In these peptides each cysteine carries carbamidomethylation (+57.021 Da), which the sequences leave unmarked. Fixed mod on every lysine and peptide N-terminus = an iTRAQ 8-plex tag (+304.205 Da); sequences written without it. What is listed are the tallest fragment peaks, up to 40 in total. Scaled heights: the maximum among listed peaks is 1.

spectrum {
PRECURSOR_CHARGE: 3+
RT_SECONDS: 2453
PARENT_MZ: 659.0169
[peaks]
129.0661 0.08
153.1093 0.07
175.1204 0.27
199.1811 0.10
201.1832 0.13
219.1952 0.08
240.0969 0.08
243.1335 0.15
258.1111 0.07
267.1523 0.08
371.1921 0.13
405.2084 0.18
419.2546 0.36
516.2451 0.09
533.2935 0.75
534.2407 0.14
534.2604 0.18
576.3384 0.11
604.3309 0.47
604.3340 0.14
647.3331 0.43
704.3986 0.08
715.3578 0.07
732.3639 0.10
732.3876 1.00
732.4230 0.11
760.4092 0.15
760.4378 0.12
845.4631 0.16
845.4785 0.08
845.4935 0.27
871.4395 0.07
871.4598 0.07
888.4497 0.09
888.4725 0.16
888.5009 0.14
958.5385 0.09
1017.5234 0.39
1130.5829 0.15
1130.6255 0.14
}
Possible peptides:
1. NNAQILEQLLETER | near certain
Calculated mass: 1974.0689 Da; Precursor error: -20.2 ppm; Share of listed intensity explained: 65%; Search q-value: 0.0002; Precursor neutral mass: 1974.029 Da; Residues whose order the peaks leave open: T12-E13
Assignments: [(175.1204, "y1"), (405.2084, "y3"), (534.2604, "y4"), (647.3331, "y5"), (760.4092, "y6"), (888.4725, "y7"), (1017.5234, "y8"), (1130.6255, "y9"), (419.2546, "b1"), (533.2935, "b2"), (604.3340, "b3"), (732.3876, "b4"), (845.4785, "b5"), (516.2451, "y4-H2O"), (871.4598, "y7-NH3"), (715.3578, "b4-NH3"), (576.3384, "a3"), (704.3986, "a4"), (243.1335, "int(LE)"), (371.1921, "int(LEQ)")]

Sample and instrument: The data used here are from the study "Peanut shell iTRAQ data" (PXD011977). The sample material stems from Arachis hypogaea. Conditions of this sample: run type: fraction series; material: shell; extract: high-pH reversed-phase peptide fraction; itraq channels: mixed treatment conditions. Enzyme used for proteolysis: trypsin. Instrument used: TripleTOF 5600.